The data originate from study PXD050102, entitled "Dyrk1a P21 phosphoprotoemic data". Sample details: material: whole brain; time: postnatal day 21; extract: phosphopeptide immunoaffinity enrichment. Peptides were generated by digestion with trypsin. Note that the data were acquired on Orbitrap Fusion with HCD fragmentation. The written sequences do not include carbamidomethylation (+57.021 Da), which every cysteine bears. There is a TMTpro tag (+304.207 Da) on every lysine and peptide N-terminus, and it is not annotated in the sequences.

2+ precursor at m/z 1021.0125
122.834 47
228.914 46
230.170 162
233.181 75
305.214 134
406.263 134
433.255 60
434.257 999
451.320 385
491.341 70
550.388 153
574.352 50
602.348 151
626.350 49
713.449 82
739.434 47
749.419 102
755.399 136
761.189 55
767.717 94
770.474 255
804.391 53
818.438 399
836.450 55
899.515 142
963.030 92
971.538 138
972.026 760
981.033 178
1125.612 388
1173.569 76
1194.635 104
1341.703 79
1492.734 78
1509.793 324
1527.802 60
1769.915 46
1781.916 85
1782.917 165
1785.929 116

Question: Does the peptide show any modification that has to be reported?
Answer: Yes. Mods: phosphorylation on S5.

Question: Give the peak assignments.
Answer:
m/z 451.32: y1
m/z 550.39: y2
m/z 713.45: y3
m/z 770.47: y4
m/z 899.52: y5
m/z 1125.61: y7
m/z 804.39: y11^2
m/z 434.26: b1
m/z 602.35: b3
m/z 749.42: b4
m/z 1194.64: y8-H3PO4
m/z 1341.70: y9-H3PO4
m/z 1509.79: y11-H3PO4
m/z 755.40: y11-H3PO4^2
m/z 818.44: b5-H3PO4
m/z 1173.57: b8-H3PO4
m/z 1492.73: b11-H3PO4
m/z 406.26: a1
m/z 574.35: a3
m/z 972.03: p-H3PO4^2
m/z 305.21: intact tag

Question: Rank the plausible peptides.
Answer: EPAFS[Phospho]PEEGYVK
ID confidence: 0.99
Could also be: none

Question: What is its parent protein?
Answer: Echinoderm microtubule-associated protein-like 1 (Eml1, Q05BC3), residues 176 to 187.